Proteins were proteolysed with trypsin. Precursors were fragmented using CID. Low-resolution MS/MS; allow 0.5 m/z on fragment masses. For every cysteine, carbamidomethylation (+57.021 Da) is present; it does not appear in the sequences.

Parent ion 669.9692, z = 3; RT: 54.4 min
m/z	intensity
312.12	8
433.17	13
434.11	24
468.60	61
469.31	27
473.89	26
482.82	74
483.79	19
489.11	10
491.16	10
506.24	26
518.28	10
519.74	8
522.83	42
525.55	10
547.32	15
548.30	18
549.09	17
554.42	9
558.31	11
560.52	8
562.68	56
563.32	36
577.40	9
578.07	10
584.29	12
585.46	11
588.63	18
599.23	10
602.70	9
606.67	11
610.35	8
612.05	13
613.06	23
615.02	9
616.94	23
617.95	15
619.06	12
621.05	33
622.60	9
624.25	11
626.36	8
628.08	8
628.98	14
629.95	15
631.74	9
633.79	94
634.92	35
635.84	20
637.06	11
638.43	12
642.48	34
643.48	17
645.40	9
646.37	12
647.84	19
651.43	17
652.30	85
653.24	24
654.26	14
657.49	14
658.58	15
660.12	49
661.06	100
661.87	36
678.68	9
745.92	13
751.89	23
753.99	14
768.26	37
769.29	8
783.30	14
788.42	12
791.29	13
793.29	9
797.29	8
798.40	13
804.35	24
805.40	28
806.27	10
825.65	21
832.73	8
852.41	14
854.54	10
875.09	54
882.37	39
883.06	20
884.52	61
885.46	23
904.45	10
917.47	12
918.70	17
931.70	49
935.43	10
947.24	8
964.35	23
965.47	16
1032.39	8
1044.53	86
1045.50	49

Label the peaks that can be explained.
482.82 (b8 2+), 506.24 (y4), 522.83 (y8 2+), 562.68 (b9 2+), 621.05 (y10 2+), 751.89 (b12 2+), 768.26 (b6), 769.29 (b6 isotope), 797.29 (y6), 875.09 (b14 2+), 882.37 (y14 2+), 884.52 (y7), 885.46 (y7 isotope), 931.70 (b15 2+), 947.24 (y15 2+), 964.35 (b8), 965.47 (b8 isotope), 1044.53 (y8), 1045.50 (y8 isotope)

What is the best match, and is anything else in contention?
DEPHECPVCSQYFVLK
How sure: firm, 99%
Other contenders: -

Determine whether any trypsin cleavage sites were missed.
No.

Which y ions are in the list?
y4, y6, y7, y8, y10, y14 and y15.